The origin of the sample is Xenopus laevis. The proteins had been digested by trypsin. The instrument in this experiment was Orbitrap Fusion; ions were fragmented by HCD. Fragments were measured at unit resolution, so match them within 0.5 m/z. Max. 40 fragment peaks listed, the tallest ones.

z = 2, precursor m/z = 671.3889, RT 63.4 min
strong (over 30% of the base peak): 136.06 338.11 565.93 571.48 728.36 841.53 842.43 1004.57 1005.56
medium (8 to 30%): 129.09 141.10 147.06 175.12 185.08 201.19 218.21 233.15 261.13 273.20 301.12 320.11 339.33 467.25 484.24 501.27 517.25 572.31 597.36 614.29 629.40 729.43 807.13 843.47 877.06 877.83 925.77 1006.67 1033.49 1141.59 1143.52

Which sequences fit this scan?
SIHYLMLPIVR, 0.99

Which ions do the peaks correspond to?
[(175.12, "y1"), (484.24, "y4"), (597.36, "y5"), (728.36, "y6"), (841.53, "y7"), (1004.57, "y8"), (1141.59, "y9"), (571.48, "y9^2"), (201.19, "b2"), (338.11, "b3"), (501.27, "b4"), (614.29, "b5"), (467.25, "y4-NH3"), (320.11, "b3-H2O"), (136.06, "Y immonium"), (729.43, "y6 M+1"), (842.43, "y7 M+1"), (1005.56, "y8 M+1")]

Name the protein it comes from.
Isoleucine--tRNA ligase, cytoplasmic (iars1.L, A0A1L8GP15), residues 800 to 810.

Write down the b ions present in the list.
b2, b3, b4 and b5.